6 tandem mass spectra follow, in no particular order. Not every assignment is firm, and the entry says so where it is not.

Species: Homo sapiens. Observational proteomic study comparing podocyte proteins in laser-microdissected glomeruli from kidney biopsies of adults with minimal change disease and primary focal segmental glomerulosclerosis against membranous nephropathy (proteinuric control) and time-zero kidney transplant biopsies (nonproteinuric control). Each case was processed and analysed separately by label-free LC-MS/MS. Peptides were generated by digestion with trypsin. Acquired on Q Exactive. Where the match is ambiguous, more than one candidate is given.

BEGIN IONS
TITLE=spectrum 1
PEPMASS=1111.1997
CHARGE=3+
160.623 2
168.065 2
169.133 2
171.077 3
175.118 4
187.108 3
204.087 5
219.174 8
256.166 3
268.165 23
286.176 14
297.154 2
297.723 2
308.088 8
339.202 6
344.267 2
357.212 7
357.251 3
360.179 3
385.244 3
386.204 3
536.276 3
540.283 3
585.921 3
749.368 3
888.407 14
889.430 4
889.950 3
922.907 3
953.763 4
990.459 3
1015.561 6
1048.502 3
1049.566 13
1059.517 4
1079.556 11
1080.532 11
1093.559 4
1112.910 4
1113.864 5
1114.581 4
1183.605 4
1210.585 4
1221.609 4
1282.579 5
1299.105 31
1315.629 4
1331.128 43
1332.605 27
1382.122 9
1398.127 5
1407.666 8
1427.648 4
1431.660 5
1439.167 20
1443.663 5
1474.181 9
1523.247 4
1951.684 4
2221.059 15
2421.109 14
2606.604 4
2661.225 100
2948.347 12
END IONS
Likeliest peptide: VSVVANTPSGPVEAFDFDEYQPEM(ox)LEK(me)FR (0.25); VSVVANTPSGPVEAFDFDEYQPE(me)M(ox)LEKFR (0.05); VSVVANTPSGPVEAFDFDEYQPEM(ox)LE(me)KFR (0.05)
Measured neutral mass: 3330.577 Da
Fragment matches (first sequence):
y1: 175.118
y8: 1079.556
y8²⁺: 540.283
y21²⁺: 1282.579
y22: 2661.225
y22²⁺: 1331.128
y25²⁺: 1474.181
b2: 187.108
b3: 286.176
b4: 385.244
y8-CH4SO: 1015.561
b3-H2O: 268.165
a4: 357.251
int(SVVA): 357.212
int(VANT): 386.204

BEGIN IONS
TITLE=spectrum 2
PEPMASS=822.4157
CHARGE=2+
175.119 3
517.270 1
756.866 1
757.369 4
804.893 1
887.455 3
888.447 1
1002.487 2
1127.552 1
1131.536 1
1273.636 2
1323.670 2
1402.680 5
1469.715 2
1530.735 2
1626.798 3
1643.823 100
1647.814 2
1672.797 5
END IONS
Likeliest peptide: LQEK(me)EDLQELNDR (0.85)
Intensity explained: 90%
Cleavages seen: 8 of 12
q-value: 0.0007
Protein: Prelamin-A/C (LMNA, P02545)
Residues: 29-41
Measured neutral mass: 1642.817 Da
Fragment matches:
y1: 175.119
y4: 517.270
y7: 887.455
y8: 1002.487
y9: 1131.536
y10: 1273.636
y11: 1402.680
y12: 1530.735
b6: 757.369
b9: 1127.552
b12: 1469.715
y12-H2O²⁺: 756.866
prec: 1643.823

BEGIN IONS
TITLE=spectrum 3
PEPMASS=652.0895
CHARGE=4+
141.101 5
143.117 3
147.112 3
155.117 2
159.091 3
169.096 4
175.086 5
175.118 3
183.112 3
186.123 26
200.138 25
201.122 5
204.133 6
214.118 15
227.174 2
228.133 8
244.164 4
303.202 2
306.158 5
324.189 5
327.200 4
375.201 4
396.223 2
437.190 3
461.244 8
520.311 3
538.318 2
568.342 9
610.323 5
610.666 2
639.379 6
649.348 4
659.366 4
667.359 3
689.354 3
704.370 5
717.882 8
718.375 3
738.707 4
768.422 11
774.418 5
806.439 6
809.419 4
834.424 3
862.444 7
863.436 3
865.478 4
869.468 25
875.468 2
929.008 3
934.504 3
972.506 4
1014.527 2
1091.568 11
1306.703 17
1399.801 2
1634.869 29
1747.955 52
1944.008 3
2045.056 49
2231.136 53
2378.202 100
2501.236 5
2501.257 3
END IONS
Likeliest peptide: NIFWTDSNLDRIEVAK(me)LDGTQR (0.20); NIFWTDSNLDRIE(me)VAKLDGTQR (0.05)
Measured neutral mass: 2604.329 Da
Fragment matches (first sequence):
y1: 175.118
y4: 461.244
y6: 689.354
y12: 1399.801
y17: 1944.008
y17²⁺: 972.506
y18: 2045.056
y19: 2231.136
y20: 2378.202
b2: 228.133
b3: 375.201
y18-NH3²⁺: 1014.527
a2: 200.138
imm. W: 159.091

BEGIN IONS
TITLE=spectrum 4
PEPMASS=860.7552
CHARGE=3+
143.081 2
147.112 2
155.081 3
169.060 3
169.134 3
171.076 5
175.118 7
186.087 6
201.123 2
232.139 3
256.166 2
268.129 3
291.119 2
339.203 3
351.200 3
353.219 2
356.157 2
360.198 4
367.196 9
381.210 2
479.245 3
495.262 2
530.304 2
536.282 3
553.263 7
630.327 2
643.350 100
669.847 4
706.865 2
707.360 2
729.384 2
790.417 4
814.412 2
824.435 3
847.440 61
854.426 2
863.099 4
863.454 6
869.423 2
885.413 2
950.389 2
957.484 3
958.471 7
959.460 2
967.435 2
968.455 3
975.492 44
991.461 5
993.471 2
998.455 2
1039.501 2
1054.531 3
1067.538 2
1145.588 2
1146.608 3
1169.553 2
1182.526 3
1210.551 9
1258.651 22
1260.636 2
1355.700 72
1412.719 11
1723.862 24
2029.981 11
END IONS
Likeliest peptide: GQP(ox)GPVGPQGYNGPP(ox)GLQGFP(ox)GLQGR (0.65); GQPGPVGP(ox)QGYNGPP(ox)GLQGFP(ox)GLQGR (0.05)
Measured neutral mass: 2579.244 Da
Fragment matches (first sequence):
y1: 175.118
y2: 232.139
y3: 360.198
y5: 530.304
y6: 643.350
y7: 790.417
y8: 847.440
y9: 975.492
y11: 1145.588
y12: 1258.651
y13: 1355.700
y14: 1412.719
y14²⁺: 706.865
b2: 186.087
b4: 356.157
y9-NH3: 958.471
y10-NH3²⁺: 536.282
y13-NH3²⁺: 669.847
b2-NH3: 169.060
int(P(ox)G-CO): 143.081
int(GP): 155.081
int(P(ox)G): 171.076
int(P(ox)GP): 268.129
int(PVGP): 351.200
int(P(ox)GPV): 367.196
int(PP(ox)GL): 381.210
y14²⁺ isotope: 707.360

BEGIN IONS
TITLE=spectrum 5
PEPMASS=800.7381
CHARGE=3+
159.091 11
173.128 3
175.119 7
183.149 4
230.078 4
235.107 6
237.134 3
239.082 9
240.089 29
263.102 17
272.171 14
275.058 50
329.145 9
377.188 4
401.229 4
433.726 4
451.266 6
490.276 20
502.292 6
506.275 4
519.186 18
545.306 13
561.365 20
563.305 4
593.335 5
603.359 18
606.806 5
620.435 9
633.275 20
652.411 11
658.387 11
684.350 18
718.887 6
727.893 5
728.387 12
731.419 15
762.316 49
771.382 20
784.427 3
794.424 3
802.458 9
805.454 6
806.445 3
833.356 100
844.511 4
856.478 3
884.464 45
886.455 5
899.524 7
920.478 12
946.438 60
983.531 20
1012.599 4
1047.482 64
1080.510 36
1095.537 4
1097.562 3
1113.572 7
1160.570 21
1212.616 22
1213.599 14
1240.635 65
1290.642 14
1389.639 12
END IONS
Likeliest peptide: M(ox)RD(-h2o)VVLSIVNDLTIAESNC(cam)PR (0.60); M(ox)RDVVLS(-h2o)IVNDLTIAESNC(cam)PR (0.25)
Protein: Collagen alpha-3(VI) chain (COL6A3, P12111)
Residues: 2421-2441
Measured neutral mass: 2399.192 Da
Fragment matches (first sequence):
y1: 175.119
y2: 272.171
y5: 633.275
y6: 762.316
y7: 833.356
y8: 946.438
y9: 1047.482
y10: 1160.570
y12: 1389.639
b10²⁺: 563.305
b11: 1240.635
b14²⁺: 784.427
b16²⁺: 884.464
b13-H2O²⁺: 718.887
int(ND): 230.078
int(VND): 329.145

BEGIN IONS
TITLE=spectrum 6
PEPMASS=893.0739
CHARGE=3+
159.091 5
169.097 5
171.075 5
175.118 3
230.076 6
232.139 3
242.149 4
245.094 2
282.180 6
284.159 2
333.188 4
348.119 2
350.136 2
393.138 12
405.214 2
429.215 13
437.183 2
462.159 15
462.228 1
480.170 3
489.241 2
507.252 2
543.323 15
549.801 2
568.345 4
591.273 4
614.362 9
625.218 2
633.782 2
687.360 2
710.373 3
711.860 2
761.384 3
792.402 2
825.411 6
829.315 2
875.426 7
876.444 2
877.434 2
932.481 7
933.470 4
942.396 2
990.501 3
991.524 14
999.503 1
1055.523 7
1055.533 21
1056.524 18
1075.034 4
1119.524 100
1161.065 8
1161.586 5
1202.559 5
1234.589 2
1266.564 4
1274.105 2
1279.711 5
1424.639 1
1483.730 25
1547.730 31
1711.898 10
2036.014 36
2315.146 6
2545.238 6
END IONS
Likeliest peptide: NDYSYWLSTPALM(ox)PMNM(diox)APITGR (0.60); NDYSYWLSTPALM(ox)PM(diox)NMAPITGR (0.25)
Protein: Collagen alpha-3(IV) chain (COL4A3, Q01955)
Residues: 1517-1539
Measured neutral mass: 2676.200 Da
Fragment matches (first sequence):
y1: 175.118
y2: 232.139
y3: 333.188
y5: 543.323
y6: 614.362
y10: 1119.524
y11: 1266.564
y11²⁺: 633.782
y14: 1547.730
b2: 230.076
b3: 393.138
b4: 480.170
b6: 829.315
b7: 942.396
y11-CH4SO: 1202.559
y14-CH4SO: 1483.730
b4-H2O: 462.159
b5-H2O: 625.218
int(PA): 169.097
int(M(ox)P): 245.094
int(PAL): 282.180
int(PALM(ox)): 429.215
int(SYW): 437.183
imm. W: 159.091